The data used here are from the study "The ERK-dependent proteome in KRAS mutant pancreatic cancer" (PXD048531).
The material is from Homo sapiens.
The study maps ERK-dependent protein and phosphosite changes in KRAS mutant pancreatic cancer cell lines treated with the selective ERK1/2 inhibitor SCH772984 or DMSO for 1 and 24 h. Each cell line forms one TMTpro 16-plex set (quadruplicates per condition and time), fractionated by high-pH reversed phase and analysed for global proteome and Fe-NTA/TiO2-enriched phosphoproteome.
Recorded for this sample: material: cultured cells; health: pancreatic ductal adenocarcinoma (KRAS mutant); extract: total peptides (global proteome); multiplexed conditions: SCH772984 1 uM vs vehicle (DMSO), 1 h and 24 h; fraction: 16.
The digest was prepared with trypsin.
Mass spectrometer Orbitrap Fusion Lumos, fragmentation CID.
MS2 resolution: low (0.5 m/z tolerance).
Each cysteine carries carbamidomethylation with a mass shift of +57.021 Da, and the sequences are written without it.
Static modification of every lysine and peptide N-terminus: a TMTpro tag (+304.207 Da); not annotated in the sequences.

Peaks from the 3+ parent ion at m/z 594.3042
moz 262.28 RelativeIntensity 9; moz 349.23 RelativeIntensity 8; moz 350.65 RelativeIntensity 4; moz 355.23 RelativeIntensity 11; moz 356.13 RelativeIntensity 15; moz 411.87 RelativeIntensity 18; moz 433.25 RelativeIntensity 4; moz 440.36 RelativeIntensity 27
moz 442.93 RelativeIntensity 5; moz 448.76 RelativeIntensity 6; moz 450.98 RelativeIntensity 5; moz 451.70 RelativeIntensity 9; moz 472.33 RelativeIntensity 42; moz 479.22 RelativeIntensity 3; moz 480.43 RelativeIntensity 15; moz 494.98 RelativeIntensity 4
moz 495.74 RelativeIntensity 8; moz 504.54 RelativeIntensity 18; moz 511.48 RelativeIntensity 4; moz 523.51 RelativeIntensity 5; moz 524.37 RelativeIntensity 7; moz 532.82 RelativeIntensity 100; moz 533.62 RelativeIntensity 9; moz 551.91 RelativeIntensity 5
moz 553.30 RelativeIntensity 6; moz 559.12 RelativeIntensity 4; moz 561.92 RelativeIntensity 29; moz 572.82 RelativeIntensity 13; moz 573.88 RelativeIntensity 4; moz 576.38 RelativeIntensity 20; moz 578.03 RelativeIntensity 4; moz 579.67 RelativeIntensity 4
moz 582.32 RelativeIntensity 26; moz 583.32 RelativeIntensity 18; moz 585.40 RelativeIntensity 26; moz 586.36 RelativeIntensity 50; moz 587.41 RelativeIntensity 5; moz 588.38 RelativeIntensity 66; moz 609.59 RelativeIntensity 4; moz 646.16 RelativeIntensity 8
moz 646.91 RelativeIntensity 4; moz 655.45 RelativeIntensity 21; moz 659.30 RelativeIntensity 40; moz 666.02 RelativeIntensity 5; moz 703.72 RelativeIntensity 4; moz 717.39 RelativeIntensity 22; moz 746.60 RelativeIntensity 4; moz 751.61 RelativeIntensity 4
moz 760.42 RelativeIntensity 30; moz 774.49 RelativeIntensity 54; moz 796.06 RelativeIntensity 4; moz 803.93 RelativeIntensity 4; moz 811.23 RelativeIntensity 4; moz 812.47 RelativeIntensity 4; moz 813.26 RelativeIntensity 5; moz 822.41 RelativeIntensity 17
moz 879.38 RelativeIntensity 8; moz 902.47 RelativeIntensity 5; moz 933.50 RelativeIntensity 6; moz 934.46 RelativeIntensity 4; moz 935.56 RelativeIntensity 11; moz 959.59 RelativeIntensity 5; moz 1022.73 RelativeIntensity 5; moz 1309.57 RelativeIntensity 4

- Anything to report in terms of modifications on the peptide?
  Negative.

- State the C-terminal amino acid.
  Arginine (R).

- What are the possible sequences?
  AGPEYGQGMNPISR
Match confidence: very high
Close rivals: none close

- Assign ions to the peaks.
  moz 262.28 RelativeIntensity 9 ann y2; moz 349.23 RelativeIntensity 8 ann ?; moz 350.65 RelativeIntensity 4 ann ?; moz 355.23 RelativeIntensity 11 ann ?; moz 356.13 RelativeIntensity 15 ann ?; moz 411.87 RelativeIntensity 18 ann b5²⁺; moz 433.25 RelativeIntensity 4 ann b2; moz 440.36 RelativeIntensity 27 ann b6²⁺
moz 442.93 RelativeIntensity 5 ann ?; moz 448.76 RelativeIntensity 6 ann ?; moz 450.98 RelativeIntensity 5 ann ?; moz 451.70 RelativeIntensity 9 ann y8²⁺; moz 472.33 RelativeIntensity 42 ann y4; moz 479.22 RelativeIntensity 3 ann ?; moz 480.43 RelativeIntensity 15 ann y9²⁺; moz 494.98 RelativeIntensity 4 ann ?
moz 495.74 RelativeIntensity 8 ann ?; moz 504.54 RelativeIntensity 18 ann b7²⁺; moz 511.48 RelativeIntensity 4 ann ?; moz 523.51 RelativeIntensity 5 ann ?; moz 524.37 RelativeIntensity 7 ann ?; moz 532.82 RelativeIntensity 100 ann b8²⁺; moz 533.62 RelativeIntensity 9 ann ?; moz 551.91 RelativeIntensity 5 ann ?
moz 553.30 RelativeIntensity 6 ann ?; moz 559.12 RelativeIntensity 4 ann ?; moz 561.92 RelativeIntensity 29 ann y10²⁺; moz 572.82 RelativeIntensity 13 ann ?; moz 573.88 RelativeIntensity 4 ann ?; moz 576.38 RelativeIntensity 20 ann ?; moz 578.03 RelativeIntensity 4 ann ?; moz 579.67 RelativeIntensity 4 ann ?
moz 582.32 RelativeIntensity 26 ann ?; moz 583.32 RelativeIntensity 18 ann ?; moz 585.40 RelativeIntensity 26 ann ?; moz 586.36 RelativeIntensity 50 ann y5; moz 587.41 RelativeIntensity 5 ann y5 isotope; moz 588.38 RelativeIntensity 66 ann precursor-H2O³⁺; moz 609.59 RelativeIntensity 4 ann ?; moz 646.16 RelativeIntensity 8 ann ?
moz 646.91 RelativeIntensity 4 ann ?; moz 655.45 RelativeIntensity 21 ann b10²⁺; moz 659.30 RelativeIntensity 40 ann b4; moz 666.02 RelativeIntensity 5 ann ?; moz 703.72 RelativeIntensity 4 ann ?; moz 717.39 RelativeIntensity 22 ann y6; moz 746.60 RelativeIntensity 4 ann ?; moz 751.61 RelativeIntensity 4 ann ?
moz 760.42 RelativeIntensity 30 ann b12²⁺; moz 774.49 RelativeIntensity 54 ann y7; moz 796.06 RelativeIntensity 4 ann ?; moz 803.93 RelativeIntensity 4 ann b13²⁺; moz 811.23 RelativeIntensity 4 ann ?; moz 812.47 RelativeIntensity 4 ann ?; moz 813.26 RelativeIntensity 5 ann ?; moz 822.41 RelativeIntensity 17 ann b5
moz 879.38 RelativeIntensity 8 ann b6; moz 902.47 RelativeIntensity 5 ann y8; moz 933.50 RelativeIntensity 6 ann ?; moz 934.46 RelativeIntensity 4 ann ?; moz 935.56 RelativeIntensity 11 ann ?; moz 959.59 RelativeIntensity 5 ann y9; moz 1022.73 RelativeIntensity 5 ann ?; moz 1309.57 RelativeIntensity 4 ann b10

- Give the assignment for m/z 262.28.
  That peak, m/z 262.28, is y2: the last 2 residues (SR), charge 1+.

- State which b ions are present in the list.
  b2, b4, b5, b6, b7, b8, b10, b12 and b13.

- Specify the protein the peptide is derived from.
  Double-stranded RNA-binding protein Staufen homolog 2 (STAU2, Q9NUL3), residues 298 to 311.

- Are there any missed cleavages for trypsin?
  None.